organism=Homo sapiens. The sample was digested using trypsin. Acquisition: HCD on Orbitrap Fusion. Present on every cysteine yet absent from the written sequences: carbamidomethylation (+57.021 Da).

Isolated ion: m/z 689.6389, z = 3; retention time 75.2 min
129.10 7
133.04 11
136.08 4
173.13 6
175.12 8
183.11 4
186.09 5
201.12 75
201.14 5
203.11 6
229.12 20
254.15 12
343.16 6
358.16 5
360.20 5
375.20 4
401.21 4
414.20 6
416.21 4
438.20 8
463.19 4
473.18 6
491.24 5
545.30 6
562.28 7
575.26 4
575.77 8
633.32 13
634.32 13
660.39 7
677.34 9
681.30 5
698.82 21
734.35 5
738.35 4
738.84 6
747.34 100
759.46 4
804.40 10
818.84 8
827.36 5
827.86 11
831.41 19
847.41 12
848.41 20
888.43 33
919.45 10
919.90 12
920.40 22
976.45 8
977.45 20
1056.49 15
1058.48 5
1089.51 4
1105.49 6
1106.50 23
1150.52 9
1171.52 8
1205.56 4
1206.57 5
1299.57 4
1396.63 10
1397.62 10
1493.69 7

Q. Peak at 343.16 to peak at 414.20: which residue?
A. A residue mass of 71.04, that of alanine (A), matches the observed gap of 71.04.

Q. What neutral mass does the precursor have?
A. 2065.895 Da, which is the difference m/z − 1.00728 multiplied by 3.

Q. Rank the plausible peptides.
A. DLGGACPPQDHDMQGLAER
ID confidence: high

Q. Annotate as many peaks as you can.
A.
* 747.34 = y_13(2+)
* 201.12 = a_2
* 920.40 = y_17(2+) M+1
* 698.82 = y_12(2+)
* 229.12 = b_2
* 1056.49 = y_9
* 919.90 = y_17(2+)
* 133.04 = imm. C(cam)
* 1397.62 = y_12 M+1
* 804.40 = y_7
* 1396.63 = y_12
* 175.12 = y_1
* 976.45 = y_18(2+)
* 438.20 = internal-PPQD
* 1171.52 = y_10
* 818.84 = y_14-17(2+)
* 1493.69 = y_13
* 343.16 = b_4
* 738.84 = y_13-17(2+)
* 545.30 = y_5
* 414.20 = b_5
* 186.09 = internal-QG
* 827.36 = y_14(2+)
* 738.35 = y_13-18(2+)
* 1299.57 = y_11
* 375.20 = y_3

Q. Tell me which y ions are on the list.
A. y1, y3, y5, y7, y9, y10, y11, y12, y13, y14, y17 and y18.

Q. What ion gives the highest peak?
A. For m/z 747.34, the assignment is y_13(2+): the last 13 residues (PPQDHDMQGLAER), charge 2+.